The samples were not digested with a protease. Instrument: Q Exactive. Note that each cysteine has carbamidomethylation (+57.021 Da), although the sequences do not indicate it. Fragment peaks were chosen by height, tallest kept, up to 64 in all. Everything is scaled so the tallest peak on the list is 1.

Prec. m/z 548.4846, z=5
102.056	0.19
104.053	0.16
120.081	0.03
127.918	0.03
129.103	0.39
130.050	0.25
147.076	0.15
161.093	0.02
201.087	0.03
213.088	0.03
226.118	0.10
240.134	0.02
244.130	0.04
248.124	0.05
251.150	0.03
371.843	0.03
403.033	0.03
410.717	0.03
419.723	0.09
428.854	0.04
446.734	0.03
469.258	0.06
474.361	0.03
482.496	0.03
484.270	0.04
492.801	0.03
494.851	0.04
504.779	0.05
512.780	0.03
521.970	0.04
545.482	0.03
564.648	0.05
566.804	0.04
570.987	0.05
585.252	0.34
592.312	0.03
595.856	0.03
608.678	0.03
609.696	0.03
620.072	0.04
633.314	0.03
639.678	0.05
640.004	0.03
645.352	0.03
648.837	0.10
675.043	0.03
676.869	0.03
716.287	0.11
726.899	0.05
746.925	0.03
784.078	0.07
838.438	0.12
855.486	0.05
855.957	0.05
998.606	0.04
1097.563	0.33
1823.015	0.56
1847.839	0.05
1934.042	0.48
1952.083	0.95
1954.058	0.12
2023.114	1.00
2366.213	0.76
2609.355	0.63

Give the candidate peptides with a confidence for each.
[+42.0106]-SDKPDMAEIEKFDKSKLKKTETQ (highly likely) or SDK[+42.0106]PDMAEIEKFDKSKLKKTETQ (less likely)
These differ only in where the modification sits.

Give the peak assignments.
2023.114 y17
1952.083 y16
2366.213 y20
2609.355 y22
1823.015 y15
1934.042 y16-H2O
585.252 b5
130.050 b1
102.056 a1
104.053 immonium M
147.076 y1
716.287 b6
855.486 y14^2
248.124 y2
726.899 y12^2
244.130 DK internal
201.087 AE internal
675.043 y17^3
213.088 PD internal
120.081 immonium F
595.856 y10^2